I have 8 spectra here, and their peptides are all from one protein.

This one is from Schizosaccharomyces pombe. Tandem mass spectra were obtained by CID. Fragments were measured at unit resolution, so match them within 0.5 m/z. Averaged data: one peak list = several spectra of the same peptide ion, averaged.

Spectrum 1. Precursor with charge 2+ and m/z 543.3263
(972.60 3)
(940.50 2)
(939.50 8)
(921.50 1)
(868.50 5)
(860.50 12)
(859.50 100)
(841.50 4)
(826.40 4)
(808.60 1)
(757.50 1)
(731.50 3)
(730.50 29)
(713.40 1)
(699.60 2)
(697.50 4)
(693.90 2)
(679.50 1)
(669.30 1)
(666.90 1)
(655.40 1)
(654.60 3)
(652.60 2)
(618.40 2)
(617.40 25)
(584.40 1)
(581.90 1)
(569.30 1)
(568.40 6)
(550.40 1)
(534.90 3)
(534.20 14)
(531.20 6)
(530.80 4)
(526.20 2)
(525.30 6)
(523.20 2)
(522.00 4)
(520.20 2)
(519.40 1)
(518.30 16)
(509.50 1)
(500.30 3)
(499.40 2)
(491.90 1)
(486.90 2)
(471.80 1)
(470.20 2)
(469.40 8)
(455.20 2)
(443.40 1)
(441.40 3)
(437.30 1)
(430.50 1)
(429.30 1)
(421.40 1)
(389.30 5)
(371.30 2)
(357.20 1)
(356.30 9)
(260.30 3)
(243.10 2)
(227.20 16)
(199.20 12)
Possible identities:
  LLEIVEELK, probability 0.99
Identified fragments:
* 859.50 = y7
* 730.50 = y6
* 617.40 = y5
* 227.20 = b2
* 518.30 = y4
* 534.20 = precursor-H2O++
* 860.50 = y7 isotope
* 199.20 = a2
* 356.30 = b3
* 939.50 = b8
* 469.40 = b4
* 568.40 = b5
* 389.30 = y3
* 697.50 = b6
* 826.40 = b7
* 841.50 = y7-H2O
* 731.50 = y6 isotope
* 972.60 = y8
* 441.40 = a4
* 260.30 = y2
* 500.30 = y4-H2O
* 618.40 = y5 isotope
* 371.30 = y3-H2O
* 470.20 = b4 isotope
* 940.50 = b8 isotope
* 519.40 = y4 isotope
* 569.30 = b5 isotope
* 357.20 = b3 isotope

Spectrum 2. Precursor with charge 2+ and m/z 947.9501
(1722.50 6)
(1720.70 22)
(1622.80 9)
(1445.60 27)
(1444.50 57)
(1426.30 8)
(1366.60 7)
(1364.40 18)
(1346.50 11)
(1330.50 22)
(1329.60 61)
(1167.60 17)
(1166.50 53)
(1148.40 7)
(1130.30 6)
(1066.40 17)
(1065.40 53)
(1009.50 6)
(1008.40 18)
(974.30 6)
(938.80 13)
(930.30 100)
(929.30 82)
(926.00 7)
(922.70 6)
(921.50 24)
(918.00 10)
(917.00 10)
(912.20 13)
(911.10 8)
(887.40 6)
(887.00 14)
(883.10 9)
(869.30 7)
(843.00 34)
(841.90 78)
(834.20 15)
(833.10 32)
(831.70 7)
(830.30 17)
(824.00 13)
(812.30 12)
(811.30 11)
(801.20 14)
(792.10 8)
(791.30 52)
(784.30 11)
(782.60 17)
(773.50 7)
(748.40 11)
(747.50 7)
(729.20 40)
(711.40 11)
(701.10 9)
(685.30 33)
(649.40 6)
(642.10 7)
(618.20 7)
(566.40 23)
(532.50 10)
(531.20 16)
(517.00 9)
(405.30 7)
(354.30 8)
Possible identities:
  LVTHDYTGSSSSEWAVR, probability 0.99
Identified fragments:
* 841.90 = y15++
* 1329.60 = y12
* 1444.50 = y13
* 1065.40 = y10
* 1166.50 = y11
* 791.30 = y14++
* 729.20 = b6
* 1445.60 = y13 isotope
* 921.50 = y8
* 566.40 = b5
* 1330.50 = y12 isotope
* 1720.70 = b16
* 1008.40 = y9
* 1364.40 = b13
* 1066.40 = y10 isotope
* 830.30 = b7
* 1167.60 = y11 isotope
* 531.20 = y4
* 938.80 = precursor-H2O++
* 812.30 = b7-H2O
* 711.40 = b6-H2O
* 1346.50 = b13-H2O
* 811.30 = b15++
* 869.30 = b8-H2O
* 618.20 = b12++
* 642.10 = y5-H2O
* 1009.50 = y9 isotope
* 887.40 = b8
* 1130.30 = b11-H2O
* 974.30 = b9

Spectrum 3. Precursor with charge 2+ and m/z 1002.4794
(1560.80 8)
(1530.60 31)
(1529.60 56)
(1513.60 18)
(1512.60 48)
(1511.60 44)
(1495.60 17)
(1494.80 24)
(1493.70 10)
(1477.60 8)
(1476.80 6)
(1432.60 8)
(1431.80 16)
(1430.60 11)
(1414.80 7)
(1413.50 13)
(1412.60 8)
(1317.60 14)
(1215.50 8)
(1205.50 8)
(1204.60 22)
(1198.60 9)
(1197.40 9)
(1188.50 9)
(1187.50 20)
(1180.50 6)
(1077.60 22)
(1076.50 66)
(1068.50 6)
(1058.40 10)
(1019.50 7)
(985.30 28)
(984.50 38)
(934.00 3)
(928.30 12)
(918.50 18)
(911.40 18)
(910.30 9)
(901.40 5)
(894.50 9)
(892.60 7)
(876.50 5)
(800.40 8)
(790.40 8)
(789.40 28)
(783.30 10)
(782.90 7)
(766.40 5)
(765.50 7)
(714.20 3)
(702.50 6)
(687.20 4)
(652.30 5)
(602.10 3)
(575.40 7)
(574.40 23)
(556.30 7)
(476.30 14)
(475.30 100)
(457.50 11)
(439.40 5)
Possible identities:
  LTNDENLQGTESQVPSGSK, probability 0.99
Identified fragments:
* 475.30 = y5
* 1076.50 = y11
* 1529.60 = b14
* 1512.60 = b14-NH3
* 1511.60 = b14-H2O
* 1530.60 = b14 isotope
* 789.40 = y8
* 574.40 = y6
* 1077.60 = y11 isotope
* 1204.60 = y12
* 1187.50 = y12-NH3 or a11
* 911.40 = b8-NH3
* 1513.60 = b14-NH3 isotope
* 918.50 = y9
* 1431.80 = y14
* 1317.60 = y13
* 476.30 = y5 isotope
* 1413.50 = b13-NH3
* 928.30 = b8
* 1430.60 = b13
* 1058.40 = y11-H2O or a10
* 783.30 = b7-NH3
* 1198.60 = b11-NH3
* 1197.40 = b11-H2O
* 910.30 = b8-H2O
* 1412.60 = b13-H2O
* 790.40 = y8 isotope
* 1215.50 = b11
* 1205.50 = y12 isotope
* 1560.80 = y15
* 800.40 = b7
* 1019.50 = y10
* 1414.80 = y14-NH3
* 575.40 = y6 isotope
* 1068.50 = b10-H2O
* 702.50 = y7
* 901.40 = y9-NH3
* 687.20 = b6

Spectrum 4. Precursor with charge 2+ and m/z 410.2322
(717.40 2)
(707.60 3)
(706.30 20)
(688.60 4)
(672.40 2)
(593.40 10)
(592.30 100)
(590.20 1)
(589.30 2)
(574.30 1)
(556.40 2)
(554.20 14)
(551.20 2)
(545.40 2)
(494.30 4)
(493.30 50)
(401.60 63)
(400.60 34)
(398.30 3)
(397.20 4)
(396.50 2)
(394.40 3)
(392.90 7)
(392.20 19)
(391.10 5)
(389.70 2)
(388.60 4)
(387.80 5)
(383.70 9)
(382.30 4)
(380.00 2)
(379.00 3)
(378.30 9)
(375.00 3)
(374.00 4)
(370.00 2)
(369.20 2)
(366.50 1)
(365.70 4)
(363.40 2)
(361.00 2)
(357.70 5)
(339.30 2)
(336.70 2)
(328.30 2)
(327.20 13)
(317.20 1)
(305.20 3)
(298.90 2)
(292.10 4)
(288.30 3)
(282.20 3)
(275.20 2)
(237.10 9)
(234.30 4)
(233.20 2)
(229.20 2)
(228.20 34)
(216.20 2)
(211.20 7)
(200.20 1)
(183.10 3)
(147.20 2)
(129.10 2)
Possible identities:
  INVSTASK, probability 0.99
Identified fragments:
* 592.30 = y6
* 401.60 = precursor-H2O++
* 493.30 = y5
* 228.20 = b2
* 706.30 = y7
* 327.20 = b3
* 593.40 = y6 isotope
* 211.20 = b2-NH3
* 494.30 = y5 isotope
* 397.20 = b4-NH3
* 305.20 = y3
* 129.10 = y1-H2O
* 216.20 = y2-H2O
* 147.20 = y1

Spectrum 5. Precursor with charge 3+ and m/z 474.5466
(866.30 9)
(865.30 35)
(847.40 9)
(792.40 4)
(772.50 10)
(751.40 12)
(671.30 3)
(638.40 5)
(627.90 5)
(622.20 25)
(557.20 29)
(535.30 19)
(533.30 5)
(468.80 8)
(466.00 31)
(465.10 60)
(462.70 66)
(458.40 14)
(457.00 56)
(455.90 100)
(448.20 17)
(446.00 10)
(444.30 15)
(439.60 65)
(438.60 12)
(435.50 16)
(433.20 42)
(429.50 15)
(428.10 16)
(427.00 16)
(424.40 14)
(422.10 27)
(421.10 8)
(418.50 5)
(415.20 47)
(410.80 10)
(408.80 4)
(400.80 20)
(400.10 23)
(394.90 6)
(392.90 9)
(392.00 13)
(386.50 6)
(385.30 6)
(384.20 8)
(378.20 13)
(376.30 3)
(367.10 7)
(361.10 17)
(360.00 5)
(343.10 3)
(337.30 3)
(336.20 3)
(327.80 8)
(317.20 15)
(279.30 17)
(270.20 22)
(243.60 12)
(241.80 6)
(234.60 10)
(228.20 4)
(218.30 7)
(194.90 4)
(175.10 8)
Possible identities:
  RNNTANESSDDAK, probability 0.99
Identified fragments:
* 433.20 = y8++
* 865.30 = y8
* 557.20 = b5
* 622.20 = y6
* 400.80 = b7++
* 535.30 = y5
* 448.20 = y4
* 279.30 = b5++
* 444.30 = b8++
* 243.60 = b4++
* 751.40 = y7
* 866.30 = y8 isotope
* 638.40 = b12++
* 336.20 = b6++
* 671.30 = b6
* 376.30 = y7++

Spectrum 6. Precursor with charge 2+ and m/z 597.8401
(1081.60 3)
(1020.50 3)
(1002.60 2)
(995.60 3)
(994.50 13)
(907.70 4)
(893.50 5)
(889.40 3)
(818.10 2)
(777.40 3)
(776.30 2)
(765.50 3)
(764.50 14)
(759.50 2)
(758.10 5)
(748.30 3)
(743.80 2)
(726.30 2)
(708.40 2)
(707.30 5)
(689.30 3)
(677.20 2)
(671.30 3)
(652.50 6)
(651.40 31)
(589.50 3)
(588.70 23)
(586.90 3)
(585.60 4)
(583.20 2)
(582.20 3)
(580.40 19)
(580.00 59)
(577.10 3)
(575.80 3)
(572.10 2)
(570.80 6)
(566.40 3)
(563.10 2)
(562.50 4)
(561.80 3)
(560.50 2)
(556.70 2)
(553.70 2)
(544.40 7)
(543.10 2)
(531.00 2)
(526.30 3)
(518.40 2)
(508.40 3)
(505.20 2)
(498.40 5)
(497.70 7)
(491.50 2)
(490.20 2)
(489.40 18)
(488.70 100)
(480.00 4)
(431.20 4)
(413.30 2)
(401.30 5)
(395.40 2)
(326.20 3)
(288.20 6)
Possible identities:
  ISTELYSLLR, probability 0.99
Identified fragments:
* 488.70 = y8-H2O++
* 651.40 = y5
* 588.70 = precursor-H2O++
* 764.50 = y6
* 994.50 = y8
* 544.40 = b5
* 288.20 = y2
* 652.50 = y5 isotope
* 893.50 = y7
* 707.30 = b6
* 401.30 = y3
* 431.20 = b4
* 765.50 = y6 isotope
* 995.60 = y8 isotope
* 889.40 = b8-H2O
* 1081.60 = y9
* 1020.50 = b9
* 526.30 = b5-H2O
* 689.30 = b6-H2O
* 326.20 = y5++
* 776.30 = b7-H2O
* 413.30 = b4-H2O
* 1002.60 = b9-H2O
* 708.40 = b6 isotope

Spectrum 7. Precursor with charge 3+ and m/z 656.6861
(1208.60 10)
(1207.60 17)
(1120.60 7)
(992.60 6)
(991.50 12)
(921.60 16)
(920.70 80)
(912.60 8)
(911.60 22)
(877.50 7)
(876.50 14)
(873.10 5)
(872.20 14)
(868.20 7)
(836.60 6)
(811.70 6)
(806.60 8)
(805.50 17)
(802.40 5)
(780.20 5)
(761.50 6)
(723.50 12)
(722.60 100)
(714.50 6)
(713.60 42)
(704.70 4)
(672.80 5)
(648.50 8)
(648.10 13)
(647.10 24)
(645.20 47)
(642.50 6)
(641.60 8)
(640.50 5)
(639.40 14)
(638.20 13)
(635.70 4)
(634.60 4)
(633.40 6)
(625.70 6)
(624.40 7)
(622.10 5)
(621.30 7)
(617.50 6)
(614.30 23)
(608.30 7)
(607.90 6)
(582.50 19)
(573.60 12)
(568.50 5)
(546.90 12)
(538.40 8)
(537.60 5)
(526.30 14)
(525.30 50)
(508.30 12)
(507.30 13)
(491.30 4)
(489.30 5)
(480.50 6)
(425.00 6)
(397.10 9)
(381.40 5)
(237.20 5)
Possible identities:
  KPAIDVHSEDAFPTLLSK, probability 0.99
Identified fragments:
* 722.60 = y13++
* 920.70 = y17++
* 525.30 = b5
* 713.60 = y13-H2O++
* 614.30 = y17+++
* 911.60 = b17++ or y17-H2O++
* 582.50 = b11++
* 1207.60 = y11
* 805.50 = y7
* 876.50 = y8
* 526.30 = b5 isotope
* 872.20 = y16++
* 507.30 = b5-H2O
* 991.50 = y9
* 546.90 = b10++
* 1208.60 = y11 isotope
* 806.60 = y7 isotope
* 1120.60 = y10
* 624.40 = b6
* 877.50 = y8 isotope
* 836.60 = y15++
* 761.50 = b7
* 992.60 = y9 isotope
* 489.30 = b9++
* 672.80 = y12++
* 381.40 = b7++
* 802.40 = b15-H2O++

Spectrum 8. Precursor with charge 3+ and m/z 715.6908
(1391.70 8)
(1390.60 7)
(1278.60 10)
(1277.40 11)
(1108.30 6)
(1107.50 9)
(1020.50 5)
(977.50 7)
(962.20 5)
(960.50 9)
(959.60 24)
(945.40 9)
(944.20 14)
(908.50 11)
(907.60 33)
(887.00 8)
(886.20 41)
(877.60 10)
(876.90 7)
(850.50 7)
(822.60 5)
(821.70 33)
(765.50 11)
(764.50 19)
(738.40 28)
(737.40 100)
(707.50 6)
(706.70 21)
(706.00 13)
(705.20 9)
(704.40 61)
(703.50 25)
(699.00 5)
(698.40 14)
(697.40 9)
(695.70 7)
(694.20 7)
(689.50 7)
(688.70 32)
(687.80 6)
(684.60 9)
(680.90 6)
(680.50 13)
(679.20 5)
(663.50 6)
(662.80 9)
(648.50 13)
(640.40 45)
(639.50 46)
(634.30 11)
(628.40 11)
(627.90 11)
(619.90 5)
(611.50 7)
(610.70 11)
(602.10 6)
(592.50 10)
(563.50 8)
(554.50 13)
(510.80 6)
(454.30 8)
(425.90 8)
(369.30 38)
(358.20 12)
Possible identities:
  QVM(ox)ENC(cam)IAYLGIPTNLHR, probability 0.99
Identified fragments:
* 737.40 = y6
* 639.50 = b11-H2O++
* 886.20 = y15++
* 369.30 = y6++
* 907.60 = y8
* 821.70 = y14++
* 738.40 = y6 isotope
* 959.60 = y16++
* 764.50 = y13++
* 554.50 = b9-H2O++
* 648.50 = b11++
* 358.20 = b3-NH3
* 627.90 = y11++
* 908.50 = y8 isotope
* 592.50 = y10++
* 1107.50 = b9-H2O
* 684.60 = y12++
* 454.30 = y8++
* 425.90 = y7++
* 563.50 = b9++
* 1390.60 = b12-H2O
* 850.50 = y7
* 1108.30 = b9-H2O isotope
* 510.80 = y9++
* 619.90 = b10++
* 1020.50 = y9

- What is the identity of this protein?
  Vigilin 1 (vgl1, O59810).

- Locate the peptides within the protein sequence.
  LTNDENLQGTESQVPSGSK (21-39), KPAIDVHSEDAFPTLLSK (88-105), INVSTASK (200-207), RNNTANESSDDAK (275-287), ISTELYSLLR (346-355), LLEIVEELK (1040-1048), LVTHDYTGSSSSEWAVR (1180-1196), QVMENCIAYLGIPTNLHR (1215-1232).

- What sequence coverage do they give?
  They cover 112 of 1291 residues (9%).